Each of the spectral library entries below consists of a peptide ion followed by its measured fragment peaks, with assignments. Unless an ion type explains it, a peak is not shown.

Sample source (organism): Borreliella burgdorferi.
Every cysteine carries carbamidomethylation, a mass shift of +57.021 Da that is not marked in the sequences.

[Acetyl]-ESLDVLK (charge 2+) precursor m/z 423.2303
84.0811 30 imm. K-NH3
86.0967 19 imm. L/I
101.1077 2 imm. K
102.0553 2 imm. E
129.1026 100 y1-H2O+
130.0866 30 y1-NH3+
147.1132 43 y1+
260.1976 2 y2+
328.1877 2 internal LDV
359.2665 10 y3+
441.2722 4 internal LDVL
474.2936 14 y4+
569.3667 4 y5-H2O+
587.3777 54 y5+
656.3990 4 y6-H2O+
Chance of being right: 0.90

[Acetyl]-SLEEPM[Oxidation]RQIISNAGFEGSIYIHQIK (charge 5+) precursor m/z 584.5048
120.0811 100 imm. F
129.1025 11 y1-H2O+
130.0865 7 y1-NH3+
136.0760 11 imm. Y
147.1131 16 y1+
173.1288 88 internal IS-CO
177.1026 21 internal GF-CO
201.1238 34 internal IS
205.0976 10 internal GF
231.0982 7 internal EE-CO
249.1239 13 internal FE-CO
259.0931 11 internal EE
260.1974 7 y2+
266.1253 7 internal HQ
277.1190 12 internal FE
370.2459 6 y3-H2O+
371.2297 6 y3-NH3+
379.2095 9 internal IHQ
388.2566 13 y3+
401.2354 14 y6++
457.7780 8 y7++
525.3159 45 y4+
529.8049 35 y9++
542.2748 7 internal YIHQ
594.3262 28 y10++
638.4000 31 y5+
696.3712 19 y12++
801.4634 68 y6+
914.5474 16 y7+
1001.5797 10 y8+
1058.6011 23 y9+
1187.6433 9 y10+
Chance of being right: 0.90